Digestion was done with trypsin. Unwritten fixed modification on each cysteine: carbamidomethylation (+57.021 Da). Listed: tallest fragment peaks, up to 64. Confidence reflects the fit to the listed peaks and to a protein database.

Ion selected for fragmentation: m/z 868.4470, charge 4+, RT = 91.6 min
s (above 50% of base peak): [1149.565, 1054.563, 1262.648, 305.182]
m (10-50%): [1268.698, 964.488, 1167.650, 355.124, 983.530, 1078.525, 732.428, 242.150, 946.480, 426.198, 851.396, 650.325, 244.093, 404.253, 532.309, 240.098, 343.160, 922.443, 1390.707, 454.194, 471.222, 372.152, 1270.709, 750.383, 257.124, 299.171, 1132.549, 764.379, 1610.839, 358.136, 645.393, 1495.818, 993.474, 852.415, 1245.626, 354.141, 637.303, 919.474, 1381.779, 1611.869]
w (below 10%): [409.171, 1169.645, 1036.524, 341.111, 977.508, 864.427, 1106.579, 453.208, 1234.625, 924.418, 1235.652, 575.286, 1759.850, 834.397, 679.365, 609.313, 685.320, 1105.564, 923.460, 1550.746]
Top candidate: GVENIHNSINALQQDVQDNLTIANHSLQVSAK
Match probability: 99%
Mods: none; Formula: C146H240N46O52; Calculated mass: 3469.7550 Da; Share of listed intensity explained: 77%; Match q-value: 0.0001; Neutral mass: 3469.759 Da; Order not shown by the fragments: G1-V2, E3-H6, Q14-Q17, N24-H25, S30-K32
Peak annotations: 242.150 LQ internal | 244.093 EN internal | 257.124 QQ internal | 299.171 INA internal | 305.182 y3 | 343.160 VEN internal | 358.136 QDN internal | 372.152 QQD internal | 404.253 y4 | 426.198 b8++ | 471.222 QQDV internal | 532.309 y5 | 575.286 b11++ | 645.393 y6 | 650.325 b6 | 732.428 y7 | 764.379 b7 | 851.396 b8 | 922.443 b17-NH3++ | 946.480 b9-H2O | 964.488 b9 | 983.530 y9 | 1054.563 y10 | 1078.525 b10 | 1105.564 y30+++ | 1132.549 b11-NH3 | 1149.565 b11 | 1167.650 y11 | 1245.626 b12-NH3 | 1262.648 b12 | 1268.698 y12 | 1381.779 y13 | 1390.707 b13 | 1495.818 y14 | 1610.839 y15